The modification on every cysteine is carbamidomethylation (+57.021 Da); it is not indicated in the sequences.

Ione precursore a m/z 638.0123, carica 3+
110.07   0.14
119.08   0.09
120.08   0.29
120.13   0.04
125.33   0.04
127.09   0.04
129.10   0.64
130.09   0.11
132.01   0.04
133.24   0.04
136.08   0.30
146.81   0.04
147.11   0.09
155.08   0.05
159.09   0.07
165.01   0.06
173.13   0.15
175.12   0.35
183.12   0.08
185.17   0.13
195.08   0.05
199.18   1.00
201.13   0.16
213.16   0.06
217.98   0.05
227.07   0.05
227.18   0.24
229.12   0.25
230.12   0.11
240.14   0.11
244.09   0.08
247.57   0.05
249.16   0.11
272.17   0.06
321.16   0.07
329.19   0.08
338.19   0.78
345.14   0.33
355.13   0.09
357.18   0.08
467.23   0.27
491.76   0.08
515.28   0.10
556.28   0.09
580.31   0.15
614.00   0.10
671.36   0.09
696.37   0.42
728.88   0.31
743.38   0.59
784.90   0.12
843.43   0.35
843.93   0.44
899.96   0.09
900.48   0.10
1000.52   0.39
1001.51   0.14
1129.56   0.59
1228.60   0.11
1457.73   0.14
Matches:
1. LLTQDLVQ(deam)EKYLEYR - confident, 99%
PTMs: deamidation on Q8 | Calculated mass: 1910.9989 Da | Bonds covered: 11 of 14 | Source protein: Melanoma-associated antigen 1 (MAGEA1, P43355) | Precursor neutral mass: 1911.015 Da
Matched peaks: y1 175.12 | y2 338.19 | y3 467.23 | y4 580.31 | y5 743.38 | y7 1000.52 | y8 1129.56 | y10++ 671.36 | y11++ 728.88 | y13++ 843.43 | y14++ 899.96 | b2 227.18 | y2-NH3 321.16 | y7-H2O++ 491.76 | y8-H2O++ 556.28 | a2 199.18 | internal-LV-CO 185.17 | internal-DL-CO 201.13 | internal-LV 213.16 | internal-DL 229.12 | internal-TQ 230.12 | internal-QD 244.09 | internal-TQD 345.14 | internal-QDL 357.18 | immonium Y 136.08 | y13++ isotope 843.93

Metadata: Material from Homo sapiens was analysed. Digestion of the proteins employed trypsin. Note that fragmentation was by HCD.